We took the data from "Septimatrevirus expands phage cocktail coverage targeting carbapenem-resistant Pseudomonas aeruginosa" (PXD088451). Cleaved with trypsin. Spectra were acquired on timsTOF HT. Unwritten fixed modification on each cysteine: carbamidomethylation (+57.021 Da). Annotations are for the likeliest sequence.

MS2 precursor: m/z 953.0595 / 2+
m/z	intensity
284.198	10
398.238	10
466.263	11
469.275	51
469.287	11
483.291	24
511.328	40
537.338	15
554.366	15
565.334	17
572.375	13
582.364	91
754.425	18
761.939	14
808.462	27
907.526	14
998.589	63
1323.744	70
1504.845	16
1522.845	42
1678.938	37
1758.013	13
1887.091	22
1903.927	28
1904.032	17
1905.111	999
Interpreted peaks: y5 572.375 | y9 998.589 | y12 +PEV 1323.744 | y14 +QA 1522.845 | y14++ 761.939 | y16 +GV 1678.938 | b3 +LLG 284.198 | b5 +VQ 511.328 | b6 +A 582.364 | b8 +PE 808.462 | b9 +V 907.526 | y5-H2O 554.366 | y14-H2O 1504.845 | b6-NH3 565.334 | precursor 1905.111 | internal-LGVQ 398.238
Candidate: LLGVQAPEVPSLESLKPK
Probability correct: 90%
Elemental formula: C87H149N21O26
Share of listed intensity explained: 88%
Bonds covered: 8 of 17
Observed mass: 1904.104 Da